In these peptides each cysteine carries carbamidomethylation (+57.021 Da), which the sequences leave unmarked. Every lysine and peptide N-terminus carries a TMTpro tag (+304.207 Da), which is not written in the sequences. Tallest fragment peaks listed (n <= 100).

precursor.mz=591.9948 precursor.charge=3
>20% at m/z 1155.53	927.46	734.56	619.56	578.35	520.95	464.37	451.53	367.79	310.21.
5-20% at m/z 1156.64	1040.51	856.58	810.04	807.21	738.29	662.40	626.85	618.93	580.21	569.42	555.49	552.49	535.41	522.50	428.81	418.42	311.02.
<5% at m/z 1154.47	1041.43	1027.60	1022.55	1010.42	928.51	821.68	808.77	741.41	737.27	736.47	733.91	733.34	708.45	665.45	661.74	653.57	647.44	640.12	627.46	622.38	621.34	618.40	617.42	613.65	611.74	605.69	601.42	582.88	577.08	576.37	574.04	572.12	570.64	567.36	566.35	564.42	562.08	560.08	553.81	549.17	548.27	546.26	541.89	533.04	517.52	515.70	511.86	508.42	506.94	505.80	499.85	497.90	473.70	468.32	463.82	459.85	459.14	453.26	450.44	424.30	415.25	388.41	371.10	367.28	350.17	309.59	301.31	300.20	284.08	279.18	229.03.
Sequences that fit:
1) ICYDALDPAK, confident, 99%
Modifications: only the fixed ones
Molecular formula: C67[13C]14H130N14[15N]4O23S
Calculated monoisotopic mass: 1772.9628 Da
Precursor error: -0.1 ppm
Intensity explained: 63%
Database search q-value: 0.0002
Protein: Peripherin-2 (Prph2, P15499)
Residues: 81-90
Organism: Mus musculus
Neutral mass: 1772.963 Da
Ions assigned:
* 619.56 = y3
* 520.95 = b6++
* 1155.53 = b7
* 578.35 = b2 or b7++
* 464.37 = b5++
* 451.53 = y1
* 734.56 = y4
* 367.79 = y4++
* 927.46 = b5
* 522.50 = y2
* 1040.51 = b6
* 662.40 = b9++
* 626.85 = b8++
* 856.58 = b4
* 1156.64 = b7 isotope
* 569.42 = b7-H2O++
* 418.42 = b1
* 741.41 = b3
* 928.51 = b5 isotope
* 424.30 = y5++
* 517.52 = y7++
* 1041.43 = b6 isotope

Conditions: The sample analysed here came from Mus musculus. Half retinas extracted in methanol:acetonitrile:water, protein pellets resolubilized, reduced, alkylated, trypsin digested, C18 cleaned, TMTpro 16-plex labelled with pooled carrier; nanoLC 180 min on Orbitrap Eclipse with FAIMS, SPS MS3 real-time search, positive mode. Experimental condition: material: retina; mixed conditions: nine mouse strains at 4, 12 and 18 months, both sexes, plus pooled carrier channel. Digested with trypsin. MS instrument: Orbitrap Eclipse | fragmentation: CID. Low-resolution MS/MS; allow 0.5 m/z on fragment masses.